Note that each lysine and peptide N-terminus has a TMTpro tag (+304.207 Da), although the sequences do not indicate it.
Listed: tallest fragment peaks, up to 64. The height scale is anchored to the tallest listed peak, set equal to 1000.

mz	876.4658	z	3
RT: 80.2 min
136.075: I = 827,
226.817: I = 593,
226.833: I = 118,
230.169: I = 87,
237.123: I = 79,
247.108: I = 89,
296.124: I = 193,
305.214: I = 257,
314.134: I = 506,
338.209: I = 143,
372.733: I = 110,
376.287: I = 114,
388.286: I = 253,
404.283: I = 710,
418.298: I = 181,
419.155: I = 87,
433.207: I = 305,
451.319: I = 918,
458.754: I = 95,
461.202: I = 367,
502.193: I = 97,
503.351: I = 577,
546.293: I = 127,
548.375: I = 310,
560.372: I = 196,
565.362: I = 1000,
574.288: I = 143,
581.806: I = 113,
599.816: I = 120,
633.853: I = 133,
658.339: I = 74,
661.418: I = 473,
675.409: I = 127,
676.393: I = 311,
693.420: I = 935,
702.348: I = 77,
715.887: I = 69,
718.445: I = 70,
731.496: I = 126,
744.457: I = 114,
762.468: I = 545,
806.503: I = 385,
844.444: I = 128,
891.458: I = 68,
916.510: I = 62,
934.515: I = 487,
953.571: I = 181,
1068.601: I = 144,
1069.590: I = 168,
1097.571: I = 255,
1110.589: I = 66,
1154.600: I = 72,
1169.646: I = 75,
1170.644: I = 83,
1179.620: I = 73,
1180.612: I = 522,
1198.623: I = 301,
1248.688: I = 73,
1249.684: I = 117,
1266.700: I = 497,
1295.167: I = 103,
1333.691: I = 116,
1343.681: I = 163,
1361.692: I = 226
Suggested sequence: VVGTTN(+0.98)GYTYPTDFLQNK
Assignment confidence: 0.95
Not ruled out: none in contention
PTMs: deamidation on N6
Elemental formula: C107[13C]14H185N23[15N]4O37
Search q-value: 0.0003
Protein: Amino acid ABC transporter, periplasmic amino acid-binding (Bd2089, Q6MLC3)
Residues: 137-154
Taxon: Bdellovibrio bacteriovorus
Stretches of unproven order: N6-G7
Ions assigned: immonium Y = 136.075, internal PTD-H2O = 296.124, intact tag = 305.214, internal PTD = 314.134, a1 = 376.287, b1 = 404.283, y1 = 451.319, internal PTDF = 461.202, b2 = 503.351, b3 = 560.372, y2 = 565.362, internal PTDFL = 574.288, y8++ = 633.853, b4 = 661.418, y3-H2O = 675.409, y3-NH3 = 676.393, y3 = 693.420, internal PTDFLQ = 702.348, b5-H2O = 744.457, b5 = 762.468, y4 = 806.503, b7-H2O = 916.510, b7 = 934.515, y5 = 953.571, y6 = 1068.601, a8 = 1069.590, b8 = 1097.571, y7 = 1169.646, y7 iso1 = 1170.644, b9-H2O = 1180.612, b9 = 1198.623, y8-H2O = 1248.688, y8 = 1266.700, a10 = 1333.691, b10-H2O = 1343.681, b10 = 1361.692

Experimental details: Cleavage enzyme: trypsin. Acquisition was done on Orbitrap Fusion Lumos.